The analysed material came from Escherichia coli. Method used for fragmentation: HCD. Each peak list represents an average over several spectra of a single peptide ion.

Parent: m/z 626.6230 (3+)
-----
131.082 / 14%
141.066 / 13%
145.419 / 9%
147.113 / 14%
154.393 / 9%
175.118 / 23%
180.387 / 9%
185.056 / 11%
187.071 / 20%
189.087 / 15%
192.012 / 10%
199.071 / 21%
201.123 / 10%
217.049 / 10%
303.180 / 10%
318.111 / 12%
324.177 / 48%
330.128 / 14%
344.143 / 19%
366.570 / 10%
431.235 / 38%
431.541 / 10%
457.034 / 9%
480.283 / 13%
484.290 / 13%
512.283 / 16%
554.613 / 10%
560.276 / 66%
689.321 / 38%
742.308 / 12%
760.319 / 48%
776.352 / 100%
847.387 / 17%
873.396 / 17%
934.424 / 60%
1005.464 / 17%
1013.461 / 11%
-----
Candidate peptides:
1) VN[+0.9840]DIMGEIASASEEQQR - 0.99
Chemical formula: C75H124N22O32S
Monoisotopic mass: 1876.8473 Da
Share of listed intensity explained: 66%
Bonds covered: 11 of 16
Organism: Escherichia coli
Order not shown by the fragments: V1-D3, I4-E7
Annotation:
- y1, 175.118
- internal GE, 187.071
- y2, 303.180
- internal MGE, 318.111
- b3, 330.128
- internal N[+0.9840]DI, 344.143
- y3, 431.235
- y4, 560.276
- y5, 689.321
- b7-H2O, 742.308
- b7, 760.319
- y6, 776.352
- y7, 847.387
- b8, 873.396
- y8, 934.424
- y9, 1005.464
- b10-H2O, 1013.461